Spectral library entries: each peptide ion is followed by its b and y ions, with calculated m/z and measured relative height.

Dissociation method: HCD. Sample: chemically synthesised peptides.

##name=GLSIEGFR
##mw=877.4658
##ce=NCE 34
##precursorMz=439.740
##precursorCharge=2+
mz=171.113 int=4 [b2], mz=175.119 int=100 [y1], mz=258.145 int=5 [b3], mz=311.171 int=7 [y5++], mz=322.187 int=7 [y2], mz=379.209 int=6 [y3], mz=508.251 int=6 [y4], mz=708.367 int=4 [y6]

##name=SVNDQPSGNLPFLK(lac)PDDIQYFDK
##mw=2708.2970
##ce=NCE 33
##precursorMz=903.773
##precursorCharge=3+
mz=147.113 int=6 [y1], mz=187.108 int=8 [b2], mz=262.140 int=8 [y2], mz=301.151 int=4 [b3], mz=409.208 int=11 [y3], mz=416.178 int=6 [b4], mz=544.236 int=6 [b5], mz=570.764 int=17 [y9++],
mz=572.271 int=18 [y4], mz=670.822 int=4 [y10++], mz=700.330 int=11 [y5], mz=728.321 int=1 [b7], mz=813.414 int=9 [y6], mz=849.425 int=3 [y13++], mz=899.385 int=5 [b9], mz=928.441 int=11 [y7],
mz=1012.469 int=17 [b10], mz=1043.468 int=9 [y8], mz=1140.521 int=100 [y9], mz=1147.571 int=3 [y19++], mz=1256.591 int=4 [b12], mz=1340.637 int=14 [y10], mz=1369.675 int=3 [b13], mz=1453.721 int=4 [y11],
mz=1600.789 int=2 [y12], mz=1697.842 int=5 [y13]

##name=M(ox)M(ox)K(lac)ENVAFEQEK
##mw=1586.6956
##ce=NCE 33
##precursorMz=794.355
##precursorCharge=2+
mz=147.113 int=33 [y1], mz=276.155 int=25 [y2], mz=295.078 int=44 [b2], mz=404.214 int=36 [y3], mz=419.178 int=4 [b6++], mz=454.696 int=4 [b7++], mz=495.194 int=21 [b3], mz=533.257 int=53 [y4],
mz=624.237 int=13 [b4], mz=680.325 int=73 [y5], mz=720.837 int=4 [y11++], mz=738.280 int=17 [b5], mz=751.362 int=100 [y6], mz=837.348 int=15 [b6], mz=850.430 int=30 [y7], mz=908.385 int=12 [b7],
mz=964.473 int=63 [y8], mz=1093.516 int=71 [y9], mz=1293.632 int=56 [y10]

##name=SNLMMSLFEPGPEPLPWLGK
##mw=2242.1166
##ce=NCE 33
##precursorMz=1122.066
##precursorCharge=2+
mz=147.113 int=11 [y1], mz=202.082 int=32 [b2], mz=204.134 int=19 [y2], mz=315.166 int=58 [b3], mz=317.218 int=18 [y3], mz=446.207 int=9 [b4], mz=577.247 int=5 [b5], mz=600.350 int=82 [y5],
mz=810.487 int=33 [y7], mz=924.432 int=5 [b8], mz=1036.583 int=6 [y9], mz=1093.604 int=11 [y10], mz=1190.657 int=100 [y11], mz=1319.699 int=7 [y12], mz=1466.768 int=15 [y13], mz=1666.884 int=6 [y15]

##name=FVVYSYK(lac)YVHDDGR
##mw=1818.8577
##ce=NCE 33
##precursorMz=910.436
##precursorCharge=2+
mz=175.119 int=14 [y1], mz=232.140 int=44 [y2], mz=247.144 int=100 [b2], mz=346.213 int=22 [b3], mz=347.167 int=25 [y3], mz=431.196 int=5 [y7++], mz=462.194 int=15 [y4], mz=531.254 int=7 [y8++],
mz=599.253 int=38 [y5], mz=612.786 int=8 [y9++], mz=656.302 int=12 [y10++], mz=698.322 int=26 [y6], mz=737.833 int=10 [y11++], mz=861.385 int=55 [y7], mz=1061.501 int=43 [y8], mz=1224.564 int=34 [y9],
mz=1311.596 int=70 [y10], mz=1474.660 int=52 [y11], mz=1573.728 int=26 [y12]

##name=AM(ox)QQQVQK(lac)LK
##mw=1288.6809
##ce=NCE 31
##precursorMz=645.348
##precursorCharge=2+
mz=147.113 int=87 [y1], mz=219.080 int=100 [b2], mz=260.197 int=52 [y2], mz=347.138 int=53 [b3], mz=460.313 int=44 [y3], mz=475.197 int=22 [b4], mz=515.753 int=2 [b8++], mz=536.311 int=16 [y8++],
mz=588.372 int=94 [y4], mz=603.255 int=16 [b5], mz=609.829 int=19 [y9++], mz=687.440 int=82 [y5], mz=702.324 int=6 [b6], mz=815.499 int=85 [y6], mz=830.383 int=2 [b7], mz=943.557 int=64 [y7],
mz=1030.499 int=5 [b8], mz=1071.616 int=85 [y8]

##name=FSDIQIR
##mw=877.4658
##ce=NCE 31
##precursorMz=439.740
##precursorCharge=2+
mz=175.119 int=14 [y1], mz=235.108 int=18 [b2], mz=265.176 int=1 [y4++], mz=288.203 int=8 [y2], mz=322.690 int=1 [y5++], mz=350.135 int=10 [b3], mz=366.206 int=1 [y6++], mz=416.262 int=24 [y3],
mz=463.219 int=1 [b4], mz=529.346 int=40 [y4], mz=591.277 int=1 [b5], mz=644.373 int=88 [y5], mz=704.361 int=1 [b6], mz=731.405 int=100 [y6]

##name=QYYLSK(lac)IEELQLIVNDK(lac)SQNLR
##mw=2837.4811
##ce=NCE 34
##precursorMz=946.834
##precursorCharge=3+
mz=175.119 int=27 [y1], mz=288.203 int=11 [y2], mz=292.129 int=13 [b2], mz=402.246 int=14 [y3], mz=455.193 int=16 [b3], mz=484.758 int=4 [b7++], mz=523.765 int=2 [y8++], mz=530.305 int=10 [y4],
mz=549.279 int=9 [b8++], mz=568.277 int=10 [b4], mz=573.299 int=3 [y9++], mz=613.801 int=8 [b9++], mz=617.337 int=31 [y5], mz=655.309 int=6 [b5], mz=670.343 int=4 [b10++], mz=817.453 int=37 [y6],
mz=855.425 int=18 [b6], mz=932.480 int=27 [y7], mz=968.509 int=17 [b7], mz=1046.522 int=95 [y8], mz=1097.551 int=10 [b8], mz=1145.591 int=100 [y9], mz=1226.594 int=22 [b9], mz=1258.675 int=47 [y10],
mz=1339.678 int=7 [b10], mz=1371.759 int=22 [y11], mz=1467.737 int=5 [b11], mz=1499.818 int=6 [y12], mz=1612.902 int=2 [y13]

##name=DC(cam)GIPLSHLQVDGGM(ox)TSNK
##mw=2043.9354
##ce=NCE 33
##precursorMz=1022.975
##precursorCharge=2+
mz=147.113 int=26 [y1], mz=261.156 int=34 [y2], mz=333.086 int=57 [b3], mz=348.188 int=36 [y3], mz=449.235 int=23 [y4], mz=651.809 int=13 [y12++], mz=710.314 int=43 [y7], mz=800.393 int=100 [y15++],
mz=825.341 int=42 [y8], mz=924.409 int=32 [y9], mz=1052.468 int=33 [y10], mz=1165.552 int=35 [y11], mz=1302.611 int=20 [y12], mz=1389.643 int=29 [y13], mz=1392.658 int=22 [b13], mz=1502.727 int=17 [y14],
mz=1599.780 int=57 [y15]

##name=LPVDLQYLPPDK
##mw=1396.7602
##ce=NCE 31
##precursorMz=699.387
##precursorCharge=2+
mz=147.113 int=35 [y1], mz=211.144 int=25 [b2], mz=262.140 int=16 [y2], mz=310.213 int=7 [b3], mz=359.193 int=22 [y3], mz=425.239 int=14 [b4], mz=456.245 int=100 [y4], mz=538.324 int=5 [b5],
mz=569.329 int=9 [y5], mz=642.845 int=20 [y11++], mz=666.382 int=3 [b6], mz=732.393 int=13 [y6], mz=829.445 int=12 [b7], mz=860.451 int=7 [y7], mz=942.529 int=1 [b8], mz=973.535 int=7 [y8],
mz=1088.562 int=22 [y9], mz=1187.631 int=8 [y10]

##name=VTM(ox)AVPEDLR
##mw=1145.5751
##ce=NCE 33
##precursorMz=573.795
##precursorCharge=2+
mz=175.119 int=10 [y1], mz=201.123 int=7 [b2], mz=288.203 int=41 [y2], mz=315.166 int=5 [y5++], mz=348.159 int=8 [b3], mz=364.701 int=1 [y6++], mz=403.230 int=3 [y3], mz=419.196 int=21 [b4],
mz=473.737 int=1 [y8++], mz=518.264 int=2 [b5], mz=524.261 int=2 [y9++], mz=532.273 int=1 [y4], mz=629.325 int=100 [y5], mz=728.394 int=17 [y6], mz=799.431 int=33 [y7], mz=946.466 int=9 [y8],
mz=1047.514 int=1 [y9]

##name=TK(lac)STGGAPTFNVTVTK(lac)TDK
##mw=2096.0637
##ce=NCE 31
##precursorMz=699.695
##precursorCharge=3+
mz=147.113 int=6 [y1], mz=262.140 int=8 [y2], mz=302.171 int=11 [b2], mz=332.679 int=1 [y5++], mz=338.169 int=2 [b7++], mz=363.187 int=21 [y3], mz=382.213 int=1 [y6++], mz=432.737 int=3 [y7++],
mz=437.219 int=4 [b9++], mz=539.293 int=1 [y9++], mz=547.272 int=3 [b5], mz=563.304 int=12 [y4], mz=567.775 int=10 [b11++], mz=612.827 int=1 [y10++], mz=617.309 int=3 [b12++], mz=664.351 int=50 [y5],
mz=667.833 int=6 [b13++], mz=711.877 int=17 [y12++], mz=763.420 int=40 [y6], mz=804.417 int=1 [y15++], mz=864.467 int=100 [y7], mz=963.536 int=15 [y8], mz=1020.500 int=14 [b10], mz=1077.579 int=20 [y9],
mz=1134.543 int=15 [b11], mz=1224.647 int=5 [y10]

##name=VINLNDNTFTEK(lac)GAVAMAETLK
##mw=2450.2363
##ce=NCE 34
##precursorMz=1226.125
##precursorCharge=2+
mz=147.113 int=33 [y1], mz=213.160 int=58 [b2], mz=327.203 int=100 [b3], mz=361.245 int=40 [y3], mz=440.287 int=23 [b4], mz=561.324 int=42 [y5], mz=692.365 int=33 [y6], mz=763.402 int=77 [y7],
mz=862.470 int=26 [y8], mz=990.529 int=46 [y10], mz=1190.645 int=38 [y11], mz=1420.735 int=35 [y13], mz=1567.804 int=22 [y14]